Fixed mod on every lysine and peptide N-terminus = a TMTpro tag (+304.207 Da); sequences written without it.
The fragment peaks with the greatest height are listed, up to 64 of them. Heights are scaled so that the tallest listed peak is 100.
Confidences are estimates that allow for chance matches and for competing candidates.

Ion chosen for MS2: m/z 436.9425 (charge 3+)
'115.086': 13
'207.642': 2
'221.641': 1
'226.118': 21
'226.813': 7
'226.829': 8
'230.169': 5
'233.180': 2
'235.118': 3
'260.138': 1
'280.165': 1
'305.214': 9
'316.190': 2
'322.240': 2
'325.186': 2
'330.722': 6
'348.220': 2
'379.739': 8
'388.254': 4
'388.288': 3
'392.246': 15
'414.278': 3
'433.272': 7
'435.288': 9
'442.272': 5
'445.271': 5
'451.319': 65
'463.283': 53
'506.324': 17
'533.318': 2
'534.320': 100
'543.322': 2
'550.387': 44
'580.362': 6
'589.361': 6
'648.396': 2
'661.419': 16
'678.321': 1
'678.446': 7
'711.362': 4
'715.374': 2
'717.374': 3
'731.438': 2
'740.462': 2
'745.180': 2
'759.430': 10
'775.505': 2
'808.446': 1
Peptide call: SAAPQVK, secure
Mods: only the fixed ones; Calculated mass: 1307.8058 Da; Precursor mass error: -0.1 ppm; Share of listed intensity explained: 79%; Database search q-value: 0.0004; From protein: FHA domain-containing protein (Bd0473, Q6MQJ3); Neutral mass: 1307.806 Da; Residues the ladder does not order: none
Marked peaks: 534.320 = b3, 451.319 = y1, 463.283 = b2, 550.387 = y2, 226.118 = internal-PQ, 506.324 = a3, 661.419 = y3-NH3, 392.246 = b1, 759.430 = b5, 305.214 = tag ion, 435.288 = a2, 379.739 = y4-NH3 2+, 678.446 = y3, 445.271 = b2-H2O, 388.254 = y4 2+, 731.438 = a5, 325.186 = internal-PQV, 775.505 = y4

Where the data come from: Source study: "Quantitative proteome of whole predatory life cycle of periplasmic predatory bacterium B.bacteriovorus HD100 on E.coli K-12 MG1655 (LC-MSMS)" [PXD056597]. Species sampled: Bdellovibrio bacteriovorus HD100. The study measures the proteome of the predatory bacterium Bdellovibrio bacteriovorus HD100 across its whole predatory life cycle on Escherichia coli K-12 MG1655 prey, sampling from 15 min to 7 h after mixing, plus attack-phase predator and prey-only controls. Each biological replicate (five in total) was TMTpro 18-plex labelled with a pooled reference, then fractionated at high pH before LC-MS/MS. Experimental condition: strain: HD100 and K-12 MG1655; material: cell pellet; genotype: wild type; medium: Ca/HEPES buffer. Proteins were proteolysed with trypsin. Measured on Orbitrap Fusion Lumos.